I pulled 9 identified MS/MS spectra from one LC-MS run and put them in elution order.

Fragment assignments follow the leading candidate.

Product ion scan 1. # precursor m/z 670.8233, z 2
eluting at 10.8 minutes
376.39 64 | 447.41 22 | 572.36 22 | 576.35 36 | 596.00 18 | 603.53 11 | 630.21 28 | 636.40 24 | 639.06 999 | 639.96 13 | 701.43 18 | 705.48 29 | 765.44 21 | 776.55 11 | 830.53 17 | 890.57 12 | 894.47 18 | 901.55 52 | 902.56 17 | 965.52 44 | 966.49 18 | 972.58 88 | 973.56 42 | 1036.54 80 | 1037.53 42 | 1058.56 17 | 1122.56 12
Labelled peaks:
y5: 636.40
y6: 765.44
y8: 965.52
b1: 376.39
b2: 447.41
b3: 576.35
b4: 705.48
b5: 776.55
b6: 890.57
y8 isotope: 966.49
Putative IDs:
1) (itraq8)-AAEEANM(ox)ER, 0.90
Backbone bonds with an ion: 6 of 8; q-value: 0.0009

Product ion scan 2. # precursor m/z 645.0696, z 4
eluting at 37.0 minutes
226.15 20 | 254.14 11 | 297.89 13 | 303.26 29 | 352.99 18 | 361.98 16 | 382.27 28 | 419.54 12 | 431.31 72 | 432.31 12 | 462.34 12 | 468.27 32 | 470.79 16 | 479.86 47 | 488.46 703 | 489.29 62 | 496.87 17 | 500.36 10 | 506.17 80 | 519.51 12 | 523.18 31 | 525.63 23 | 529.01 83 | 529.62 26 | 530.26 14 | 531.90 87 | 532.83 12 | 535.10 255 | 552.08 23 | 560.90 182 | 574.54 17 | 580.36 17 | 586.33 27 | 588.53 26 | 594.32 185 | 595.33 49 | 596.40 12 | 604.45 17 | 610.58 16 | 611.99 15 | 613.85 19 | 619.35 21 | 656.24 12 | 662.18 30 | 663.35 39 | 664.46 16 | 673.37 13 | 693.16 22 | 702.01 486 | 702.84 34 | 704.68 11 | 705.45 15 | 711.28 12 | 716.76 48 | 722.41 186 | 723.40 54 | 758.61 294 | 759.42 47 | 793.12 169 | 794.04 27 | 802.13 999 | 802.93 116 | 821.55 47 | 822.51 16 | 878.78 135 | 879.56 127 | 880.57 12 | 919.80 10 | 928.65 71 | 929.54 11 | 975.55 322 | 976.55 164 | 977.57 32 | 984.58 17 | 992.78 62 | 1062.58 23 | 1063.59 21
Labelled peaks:
y2: 303.26
y3: 431.31
y4: 594.32
y5: 722.41
y6: 821.55
y8: 975.55
y8++: 488.46
y9: 1062.58
y9++: 531.90
y10++: 588.53
b3: 663.35
b7++: 560.90
b10++: 702.01
b11++: 758.61
b12++: 802.13
b14++: 878.78
b15++: 928.65
b16++: 992.78
b12-H2O++: 793.12
y3 isotope: 432.31
y4 isotope: 595.33
b3 isotope: 664.46
y5 isotope: 723.40
y6 isotope: 822.51
y8 isotope: 976.55
Putative IDs:
1) (itraq8)-NEDGRDEPGQLSPGVQYQQR, 0.99
Backbone bonds with an ion: 10 of 19; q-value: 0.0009

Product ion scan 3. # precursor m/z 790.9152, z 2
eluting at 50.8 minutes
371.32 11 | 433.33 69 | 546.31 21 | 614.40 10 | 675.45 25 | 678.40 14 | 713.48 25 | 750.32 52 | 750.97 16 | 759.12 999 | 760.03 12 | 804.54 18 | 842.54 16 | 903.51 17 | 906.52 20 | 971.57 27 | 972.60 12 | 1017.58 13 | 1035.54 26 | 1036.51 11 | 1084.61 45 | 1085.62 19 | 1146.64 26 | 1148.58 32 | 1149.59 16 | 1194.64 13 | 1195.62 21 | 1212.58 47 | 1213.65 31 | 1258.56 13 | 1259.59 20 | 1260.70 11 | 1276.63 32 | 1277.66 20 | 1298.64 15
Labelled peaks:
y8: 1035.54
y9: 1148.58
b1: 433.33
b3: 675.45
b5: 903.51
b7: 1146.64
y8 isotope: 1036.51
y9 isotope: 1149.59
Putative IDs:
1) (itraq8)-QIEEVNELM(ox)R, 0.99
Backbone bonds with an ion: 5 of 9; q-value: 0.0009

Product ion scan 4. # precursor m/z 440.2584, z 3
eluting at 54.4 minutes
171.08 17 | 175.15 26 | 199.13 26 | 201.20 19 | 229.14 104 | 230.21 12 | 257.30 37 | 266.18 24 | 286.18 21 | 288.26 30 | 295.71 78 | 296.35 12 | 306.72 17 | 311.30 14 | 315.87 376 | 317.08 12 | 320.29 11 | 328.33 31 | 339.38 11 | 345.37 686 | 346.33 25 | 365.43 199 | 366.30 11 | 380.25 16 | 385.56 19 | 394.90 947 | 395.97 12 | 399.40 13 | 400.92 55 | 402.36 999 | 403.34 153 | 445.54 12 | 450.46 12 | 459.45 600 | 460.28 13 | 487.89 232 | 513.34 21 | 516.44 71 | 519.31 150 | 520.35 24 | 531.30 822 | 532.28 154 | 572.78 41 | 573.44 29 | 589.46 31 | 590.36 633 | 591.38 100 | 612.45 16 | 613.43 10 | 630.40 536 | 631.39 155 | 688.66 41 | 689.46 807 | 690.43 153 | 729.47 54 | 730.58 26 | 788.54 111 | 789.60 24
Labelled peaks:
y1: 175.15
y2: 288.26
y3: 345.37
y4: 402.36
y5: 531.30
y5++: 266.18
y6: 630.40
y6++: 315.87
y7: 729.47
y7++: 365.43
y8++: 400.92
b2: 519.31
b3: 590.36
b4: 689.46
b5: 788.54
b5++: 394.90
b6++: 459.45
b7++: 487.89
b8++: 516.44
b9++: 572.78
y3-NH3: 328.33
y5-H2O: 513.34
y5-H2O++: 257.30
y4 isotope: 403.34
b2 isotope: 520.35
y5 isotope: 532.28
b3 isotope: 591.38
y6 isotope: 631.39
b4 isotope: 690.43
y7 isotope: 730.58
b5 isotope: 789.60
Putative IDs:
1) (itraq8)-DVAVVEGGLR, 0.99
Backbone bonds with an ion: 8 of 9; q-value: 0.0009

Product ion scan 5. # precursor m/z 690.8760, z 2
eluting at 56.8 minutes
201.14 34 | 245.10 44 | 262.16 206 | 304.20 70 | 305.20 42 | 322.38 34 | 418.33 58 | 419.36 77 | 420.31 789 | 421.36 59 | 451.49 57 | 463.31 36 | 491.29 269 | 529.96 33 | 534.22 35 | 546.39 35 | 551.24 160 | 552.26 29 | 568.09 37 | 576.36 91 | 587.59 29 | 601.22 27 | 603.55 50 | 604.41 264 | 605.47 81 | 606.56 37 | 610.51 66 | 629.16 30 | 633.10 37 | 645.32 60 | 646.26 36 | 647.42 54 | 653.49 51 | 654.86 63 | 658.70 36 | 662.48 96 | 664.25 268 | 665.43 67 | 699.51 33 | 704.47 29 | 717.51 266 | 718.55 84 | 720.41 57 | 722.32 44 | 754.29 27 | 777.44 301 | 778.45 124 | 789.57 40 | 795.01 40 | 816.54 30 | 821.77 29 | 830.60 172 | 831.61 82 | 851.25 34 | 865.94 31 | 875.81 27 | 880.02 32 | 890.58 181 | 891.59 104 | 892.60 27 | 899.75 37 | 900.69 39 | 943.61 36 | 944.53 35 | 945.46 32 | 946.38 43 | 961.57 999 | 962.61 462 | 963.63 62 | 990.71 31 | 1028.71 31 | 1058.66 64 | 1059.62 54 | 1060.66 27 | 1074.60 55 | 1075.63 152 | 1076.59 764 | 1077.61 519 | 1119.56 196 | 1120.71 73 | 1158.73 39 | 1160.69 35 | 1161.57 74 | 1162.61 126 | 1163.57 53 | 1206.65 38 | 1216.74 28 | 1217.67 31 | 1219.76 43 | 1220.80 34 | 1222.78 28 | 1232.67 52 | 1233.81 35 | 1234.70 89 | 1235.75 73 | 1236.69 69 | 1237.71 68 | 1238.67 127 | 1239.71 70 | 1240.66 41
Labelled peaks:
y2: 262.16
y4: 551.24
y5: 664.25
y6: 777.44
y7: 890.58
y8: 961.57
b1: 420.31
b2: 491.29
b3: 604.41
b4: 717.51
b5: 830.60
b6: 990.71
b7: 1119.56
b8: 1206.65
y4-NH3: 534.22
y8-H2O: 943.61
b4-H2O: 699.51
a2: 463.31
a3: 576.36
b1 isotope: 421.36
y4 isotope: 552.26
b3 isotope: 605.47
y5 isotope: 665.43
b4 isotope: 718.55
y6 isotope: 778.45
b5 isotope: 831.61
y7 isotope: 891.59
y8 isotope: 962.61
b7 isotope: 1120.71
Putative IDs:
1) (itraq8)-DALLLC(cam)ESR, 0.99
Backbone bonds with an ion: 8 of 8; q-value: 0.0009

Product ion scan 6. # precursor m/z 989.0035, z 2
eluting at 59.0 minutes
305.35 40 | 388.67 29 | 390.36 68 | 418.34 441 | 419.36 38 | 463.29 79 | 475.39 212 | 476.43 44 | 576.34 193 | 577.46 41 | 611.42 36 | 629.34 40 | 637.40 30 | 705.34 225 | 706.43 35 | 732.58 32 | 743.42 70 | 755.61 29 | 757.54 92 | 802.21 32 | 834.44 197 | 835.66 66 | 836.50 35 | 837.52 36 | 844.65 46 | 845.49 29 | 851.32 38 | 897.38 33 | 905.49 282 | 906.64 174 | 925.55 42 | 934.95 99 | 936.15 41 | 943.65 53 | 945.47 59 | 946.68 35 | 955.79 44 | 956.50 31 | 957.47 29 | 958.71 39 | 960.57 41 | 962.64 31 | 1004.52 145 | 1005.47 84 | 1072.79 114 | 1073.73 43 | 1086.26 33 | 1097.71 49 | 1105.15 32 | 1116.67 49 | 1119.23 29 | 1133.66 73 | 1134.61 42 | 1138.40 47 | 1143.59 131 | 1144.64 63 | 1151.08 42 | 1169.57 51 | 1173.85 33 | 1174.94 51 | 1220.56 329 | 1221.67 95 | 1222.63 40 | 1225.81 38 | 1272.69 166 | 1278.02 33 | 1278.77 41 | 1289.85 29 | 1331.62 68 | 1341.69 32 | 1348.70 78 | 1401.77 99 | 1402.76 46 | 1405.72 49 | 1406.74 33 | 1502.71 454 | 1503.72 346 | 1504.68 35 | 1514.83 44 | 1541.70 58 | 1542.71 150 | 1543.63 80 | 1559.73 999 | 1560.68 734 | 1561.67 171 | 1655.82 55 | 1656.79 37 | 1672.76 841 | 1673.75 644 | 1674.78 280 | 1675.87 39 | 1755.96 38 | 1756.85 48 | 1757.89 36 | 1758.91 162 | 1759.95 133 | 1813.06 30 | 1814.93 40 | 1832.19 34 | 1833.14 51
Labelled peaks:
y3: 463.29
y4: 576.34
y5: 705.34
y6: 834.44
y7: 905.49
y8: 1004.52
y9: 1133.66
y10: 1220.56
y11: 1348.70
y12: 1405.72
y13: 1502.71
y14: 1559.73
b1: 418.34
b2: 475.39
b4: 629.34
b5: 757.54
b6: 844.65
b8: 1072.79
b9: 1143.59
b10: 1272.69
b11: 1401.77
b12: 1514.83
y11-NH3: 1331.62
y14-H2O: 1541.70
y14-NH3: 1542.71
b4-H2O: 611.42
b7-NH3: 956.50
a1: 390.36
b1 isotope: 419.36
b2 isotope: 476.43
y4 isotope: 577.46
y5 isotope: 706.43
b6 isotope: 845.49
y7 isotope: 906.64
y8 isotope: 1005.47
b8 isotope: 1073.73
y9 isotope: 1134.61
b9 isotope: 1144.64
y10 isotope: 1221.67
b11 isotope: 1402.76
y12 isotope: 1406.74
y13 isotope: 1503.72
y14-NH3 isotope: 1543.63
y14 isotope: 1560.68
Putative IDs:
1) (itraq8)-LGPGQSEVAEELC(cam)QR, 0.99
Backbone bonds with an ion: 12 of 14; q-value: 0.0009

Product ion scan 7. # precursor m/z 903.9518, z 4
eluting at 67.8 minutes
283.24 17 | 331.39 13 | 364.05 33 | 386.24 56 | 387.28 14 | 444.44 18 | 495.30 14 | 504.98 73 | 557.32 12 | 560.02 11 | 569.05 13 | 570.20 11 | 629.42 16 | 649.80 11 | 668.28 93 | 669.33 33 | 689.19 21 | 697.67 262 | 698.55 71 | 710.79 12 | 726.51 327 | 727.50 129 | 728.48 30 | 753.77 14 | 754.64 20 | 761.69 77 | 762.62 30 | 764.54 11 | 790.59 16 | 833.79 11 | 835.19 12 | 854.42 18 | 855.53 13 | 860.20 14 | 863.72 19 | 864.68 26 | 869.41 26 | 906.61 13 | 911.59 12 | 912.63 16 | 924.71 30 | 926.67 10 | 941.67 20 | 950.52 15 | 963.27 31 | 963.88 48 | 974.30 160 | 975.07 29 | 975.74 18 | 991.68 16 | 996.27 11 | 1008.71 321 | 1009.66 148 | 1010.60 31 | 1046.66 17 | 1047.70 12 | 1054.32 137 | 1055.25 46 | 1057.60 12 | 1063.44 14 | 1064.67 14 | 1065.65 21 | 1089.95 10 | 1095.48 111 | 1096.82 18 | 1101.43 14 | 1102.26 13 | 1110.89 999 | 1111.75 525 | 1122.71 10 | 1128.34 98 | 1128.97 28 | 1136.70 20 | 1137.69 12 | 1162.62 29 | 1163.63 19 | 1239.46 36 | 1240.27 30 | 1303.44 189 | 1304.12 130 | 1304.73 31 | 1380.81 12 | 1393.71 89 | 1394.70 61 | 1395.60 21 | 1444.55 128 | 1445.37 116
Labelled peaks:
y7: 726.51
y7++: 364.05
y10: 1008.71
y10++: 504.98
y11: 1136.70
y13: 1393.71
y13++: 697.67
b10++: 761.69
b14++: 924.71
b15++: 974.30
b16++: 1054.32
b17++: 1110.89
b19++: 1239.46
b20++: 1303.44
b23++: 1444.55
y7 isotope: 727.50
y10 isotope: 1009.66
y11 isotope: 1137.69
y13 isotope: 1394.70
Putative IDs:
1) (itraq8)-VNEDTM(ox)ELIRGPDGVC(cam)IPC(cam)QPGQPGQLVGR, 0.99
Backbone bonds with an ion: 8 of 29; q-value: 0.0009

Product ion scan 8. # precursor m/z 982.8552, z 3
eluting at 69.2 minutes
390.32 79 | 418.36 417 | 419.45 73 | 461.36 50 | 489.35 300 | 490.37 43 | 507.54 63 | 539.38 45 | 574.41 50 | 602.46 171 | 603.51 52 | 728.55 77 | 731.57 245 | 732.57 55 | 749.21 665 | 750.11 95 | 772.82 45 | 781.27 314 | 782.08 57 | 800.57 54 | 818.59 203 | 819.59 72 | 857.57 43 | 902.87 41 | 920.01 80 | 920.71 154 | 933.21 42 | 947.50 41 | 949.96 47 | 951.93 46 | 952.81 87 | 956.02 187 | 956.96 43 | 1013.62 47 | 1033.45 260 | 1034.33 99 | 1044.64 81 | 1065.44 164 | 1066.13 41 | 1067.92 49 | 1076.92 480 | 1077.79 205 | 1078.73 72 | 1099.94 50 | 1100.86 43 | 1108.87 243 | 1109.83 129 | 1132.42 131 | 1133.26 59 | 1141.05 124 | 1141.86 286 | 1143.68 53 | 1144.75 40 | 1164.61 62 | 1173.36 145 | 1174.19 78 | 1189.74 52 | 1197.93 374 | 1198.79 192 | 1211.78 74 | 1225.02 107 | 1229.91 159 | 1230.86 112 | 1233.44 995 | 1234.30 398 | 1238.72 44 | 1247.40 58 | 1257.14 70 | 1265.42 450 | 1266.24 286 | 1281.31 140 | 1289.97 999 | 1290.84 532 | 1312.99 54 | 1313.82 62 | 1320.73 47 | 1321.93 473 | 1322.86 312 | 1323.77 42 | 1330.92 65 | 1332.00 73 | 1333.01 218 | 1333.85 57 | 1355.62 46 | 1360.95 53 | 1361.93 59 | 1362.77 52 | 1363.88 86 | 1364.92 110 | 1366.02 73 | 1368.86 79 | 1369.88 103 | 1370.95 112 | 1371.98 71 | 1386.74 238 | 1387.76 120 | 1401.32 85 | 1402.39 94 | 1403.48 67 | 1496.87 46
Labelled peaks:
y5: 574.41
y9++: 539.38
y13++: 781.27
y18++: 1065.44
y19++: 1108.87
y20++: 1173.36
y21++: 1229.91
y22++: 1265.42
b1: 418.36
b2: 489.35
b3: 602.46
b4: 731.57
b5: 818.59
b7: 1044.64
b8: 1143.68
b15++: 1013.62
b5-H2O: 800.57
b10-H2O: 1368.86
b10 or b22++: 1386.74
b1 isotope: 419.45
b2 isotope: 490.37
b3 isotope: 603.51
b4 isotope: 732.57
b5 isotope: 819.59
b8 isotope: 1144.75
Putative IDs:
1) (itraq8)-LALESPEVQDLQLEREM(ox)ALATNR, 0.99
Backbone bonds with an ion: 11 of 22; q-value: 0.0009

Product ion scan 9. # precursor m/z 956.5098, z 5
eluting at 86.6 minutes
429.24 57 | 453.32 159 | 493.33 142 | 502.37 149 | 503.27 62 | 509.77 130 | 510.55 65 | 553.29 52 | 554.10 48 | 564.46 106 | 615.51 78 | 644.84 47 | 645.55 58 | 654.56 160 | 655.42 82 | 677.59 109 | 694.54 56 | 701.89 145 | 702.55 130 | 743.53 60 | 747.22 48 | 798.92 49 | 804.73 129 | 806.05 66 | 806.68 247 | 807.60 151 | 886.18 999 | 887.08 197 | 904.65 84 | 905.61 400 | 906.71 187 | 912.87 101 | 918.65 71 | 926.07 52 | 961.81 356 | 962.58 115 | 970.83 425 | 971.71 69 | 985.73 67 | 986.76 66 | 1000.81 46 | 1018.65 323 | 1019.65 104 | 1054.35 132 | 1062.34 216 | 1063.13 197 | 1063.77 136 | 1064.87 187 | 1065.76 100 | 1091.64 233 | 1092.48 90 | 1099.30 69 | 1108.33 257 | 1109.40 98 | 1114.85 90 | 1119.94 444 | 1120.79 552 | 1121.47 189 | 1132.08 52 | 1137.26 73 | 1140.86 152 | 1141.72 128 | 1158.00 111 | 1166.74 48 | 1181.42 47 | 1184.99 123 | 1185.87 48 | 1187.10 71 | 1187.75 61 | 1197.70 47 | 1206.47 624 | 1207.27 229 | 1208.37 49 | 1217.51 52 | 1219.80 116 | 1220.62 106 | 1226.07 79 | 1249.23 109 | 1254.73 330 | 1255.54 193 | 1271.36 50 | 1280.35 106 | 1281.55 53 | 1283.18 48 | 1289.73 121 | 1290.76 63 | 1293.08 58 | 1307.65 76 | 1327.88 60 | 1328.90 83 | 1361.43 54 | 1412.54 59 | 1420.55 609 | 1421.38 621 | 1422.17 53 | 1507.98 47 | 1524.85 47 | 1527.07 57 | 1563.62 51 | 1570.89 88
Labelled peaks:
y8: 985.73
y8++: 493.33
y18++: 1064.87
y19++: 1108.33
y21++: 1206.47
y21+++: 804.73
y23+++: 886.18
y25++: 1420.55
y26+++: 1091.64
y31+++: 1254.73
b2: 564.46
b3: 677.59
b4: 806.68
b5: 905.61
b6: 1018.65
b9: 1307.65
b9++: 654.56
b11: 1507.98
b12++: 970.83
b16++: 1184.99
b9-H2O: 1289.73
b4 isotope: 807.60
b5 isotope: 906.71
b6 isotope: 1019.65
b9-H2O isotope: 1290.76
Putative IDs:
1) (itraq8)-C(cam)VLEVISDSLSK(itraq8)PSPM(ox)PVSPEC(cam)LETLQGDERVLSILR, 0.90
Backbone bonds with an ion: 13 of 36; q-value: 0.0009

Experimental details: This sample is of Rattus rattus origin. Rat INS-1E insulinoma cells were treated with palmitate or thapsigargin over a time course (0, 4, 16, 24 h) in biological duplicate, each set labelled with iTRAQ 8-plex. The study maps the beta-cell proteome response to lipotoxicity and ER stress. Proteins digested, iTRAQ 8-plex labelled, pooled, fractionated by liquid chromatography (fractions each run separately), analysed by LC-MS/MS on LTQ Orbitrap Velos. Peptides were produced with trypsin as the protease. MS instrument: LTQ Orbitrap Velos | fragmentation: CID. The fragment scans are low resolution (about ±0.5 m/z).